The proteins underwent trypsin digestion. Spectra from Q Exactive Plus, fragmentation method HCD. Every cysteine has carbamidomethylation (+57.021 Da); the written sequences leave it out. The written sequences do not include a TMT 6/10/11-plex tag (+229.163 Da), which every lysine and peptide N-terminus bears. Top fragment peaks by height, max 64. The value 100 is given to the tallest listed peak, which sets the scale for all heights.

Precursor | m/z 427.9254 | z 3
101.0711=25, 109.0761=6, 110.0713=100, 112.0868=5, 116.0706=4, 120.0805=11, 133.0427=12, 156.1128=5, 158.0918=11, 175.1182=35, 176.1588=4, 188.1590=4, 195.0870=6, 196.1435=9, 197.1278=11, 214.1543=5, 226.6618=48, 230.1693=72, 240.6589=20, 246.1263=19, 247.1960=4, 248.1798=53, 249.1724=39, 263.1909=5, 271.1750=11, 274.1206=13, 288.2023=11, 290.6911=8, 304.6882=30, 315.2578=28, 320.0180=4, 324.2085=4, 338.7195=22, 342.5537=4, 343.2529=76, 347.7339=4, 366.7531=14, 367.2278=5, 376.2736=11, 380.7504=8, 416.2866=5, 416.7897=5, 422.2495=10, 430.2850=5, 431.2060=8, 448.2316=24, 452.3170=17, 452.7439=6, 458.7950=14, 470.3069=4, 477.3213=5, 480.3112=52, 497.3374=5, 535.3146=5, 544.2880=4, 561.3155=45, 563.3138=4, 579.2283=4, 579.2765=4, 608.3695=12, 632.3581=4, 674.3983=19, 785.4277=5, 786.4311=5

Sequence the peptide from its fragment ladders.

The precursor's neutral mass is 1280.754 Da, given m/z 427.9254 and charge 3+.

Beginning at water plus a proton (19.018), read the y ions from the C-terminus:
y1 175.1182: +156.1004 = R
y2 288.2023: +113.0841 = L/I
y3 448.2316: +160.0293 = C(+57.02)
y4 561.3155: +113.0839 = L/I
y5 674.3983: +113.0828 = L/I
From the final y ion to the full peptide (MH+): 607.36 = a gap, left open

In the b series, reading runs from the N-terminus and begins at a proton (1.007):
b1 343.2529: +342.2456 = L/I with the terminal +229.16
b2 480.3112: +137.0583 = H
b3 608.3695: +128.0583 = Q

Peptide: LHQILCLR | calculated mass: 1280.759 Da. Caveat: nothing in these steps tells L from I.

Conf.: 99%
What each peak is: 175.1182 y(1) | 288.2023 y(2) | 448.2316 y(3) | 561.3155 y(4) | 674.3983 y(5) | 343.2529 b(1) | 480.3112 b(2) | 240.6589 b(2) 2+ | 608.3695 b(3) | 304.6882 b(3) 2+ | 158.0918 y(1)-NH3 | 271.1750 y(2)-NH3 | 431.2060 y(3)-NH3 | 544.2880 y(4)-NH3 | 785.4277 y(6)-NH3 | 315.2578 a(1) | 452.3170 a(2) | 422.2495 precursor-NH3 3+ | 246.1263 int. LC-CO | 274.1206 int. LC | 101.0711 Q immonium | 110.0713 H immonium | 112.0868 R-NH3 immonium | 133.0427 C(cam) immonium | 230.1693 intact tag